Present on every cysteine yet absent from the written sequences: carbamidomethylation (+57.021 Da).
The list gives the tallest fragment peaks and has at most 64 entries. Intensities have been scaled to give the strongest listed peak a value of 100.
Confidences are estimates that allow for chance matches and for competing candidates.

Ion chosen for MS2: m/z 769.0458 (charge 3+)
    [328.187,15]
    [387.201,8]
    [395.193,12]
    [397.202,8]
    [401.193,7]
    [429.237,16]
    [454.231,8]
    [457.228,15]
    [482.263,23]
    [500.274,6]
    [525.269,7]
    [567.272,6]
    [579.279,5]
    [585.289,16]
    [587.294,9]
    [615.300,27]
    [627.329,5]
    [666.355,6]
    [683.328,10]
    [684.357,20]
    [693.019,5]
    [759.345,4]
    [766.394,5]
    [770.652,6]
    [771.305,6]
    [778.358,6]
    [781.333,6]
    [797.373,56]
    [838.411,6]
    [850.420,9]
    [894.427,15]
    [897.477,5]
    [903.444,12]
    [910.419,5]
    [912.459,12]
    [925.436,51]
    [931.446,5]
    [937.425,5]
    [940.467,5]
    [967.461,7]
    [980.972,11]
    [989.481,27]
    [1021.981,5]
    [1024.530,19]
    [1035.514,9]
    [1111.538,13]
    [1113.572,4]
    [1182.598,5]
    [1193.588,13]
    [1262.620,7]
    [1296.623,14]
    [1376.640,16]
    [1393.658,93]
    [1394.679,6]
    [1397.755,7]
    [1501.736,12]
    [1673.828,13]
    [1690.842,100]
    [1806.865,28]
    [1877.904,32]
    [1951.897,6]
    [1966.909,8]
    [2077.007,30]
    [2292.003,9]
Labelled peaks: b3 at 328.19; y3 at 397.20; b4 at 429.24; b5-H2O at 482.26; b5 at 500.27; y4 at 525.27; b6 at 615.30; y6 at 683.33; y7 at 797.37; y17-H2O++ at 894.43; y17++ at 903.44; b9 at 912.46; y8 at 925.44; y19-NH3++ at 980.97; y19++ at 989.48; y10 at 1111.54; y11 at 1182.60; y12 at 1296.62; y13-NH3 at 1376.64; y13 at 1393.66; y16-NH3 at 1673.83; y16 at 1690.84; y20 at 2077.01
Peptide candidates:
1) DIVTADPSLPNASVQNGTQYSK (almost certain, 99%)
Molecular formula: C98H157N27O37
Calculated monoisotopic mass: 2304.1234 Da
Precursor mass error: -3.4 ppm
Bond coverage: 14 of 21
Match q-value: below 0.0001
Source protein: Iron complex outermembrane recepter protein (SAMN05444388_11291, A0A1M5TY00)
Location: 639-660

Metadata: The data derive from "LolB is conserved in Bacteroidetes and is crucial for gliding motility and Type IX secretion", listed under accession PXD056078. Species of origin: Flavobacterium johnsoniae. The protease used was trypsin. The peptides were measured on timsTOF Pro.